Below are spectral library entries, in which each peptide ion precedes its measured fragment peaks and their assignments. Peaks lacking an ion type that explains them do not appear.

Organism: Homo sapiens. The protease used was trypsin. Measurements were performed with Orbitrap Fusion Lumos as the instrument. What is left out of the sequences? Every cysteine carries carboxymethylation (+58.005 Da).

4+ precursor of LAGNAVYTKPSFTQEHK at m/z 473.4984
110.072 9 imm(H)
129.102 62 y1-H2O
136.076 29 imm(Y)
147.113 10 y1
157.133 31 a2
172.071 20 int GN
185.128 16 b2
230.149 21 int TK
243.109 30 int AGN
284.171 16 y2
314.145 22 int AGNA
356.188 7 b4
427.228 12 b5
487.238 12 y8²⁺
542.282 7 y9-H2O²⁺
551.286 18 y9²⁺
601.810 10 y10²⁺
642.318 8 y5
674.342 9 y11-H2O²⁺
683.342 53 y11²⁺
732.875 24 y12²⁺
768.396 14 y13²⁺
876.424 10 y7
955.463 13 y8-H2O
973.471 100 y8
Confidence: confident, 99%

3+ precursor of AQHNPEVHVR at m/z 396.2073
102.054 11 imm(E)
110.071 100 imm(H)
175.118 72 y1
183.075 17 b2-NH3
206.126 26 y3²⁺
224.113 13 int HN-CO
237.134 16 int VH
252.109 63 int HN
274.186 28 y2
329.842 19 y8³⁺
368.707 36 y6²⁺
411.244 74 y3
451.201 26 b4
510.316 53 y4
736.408 74 y6
850.450 29 y7
Confidence: confident, 99%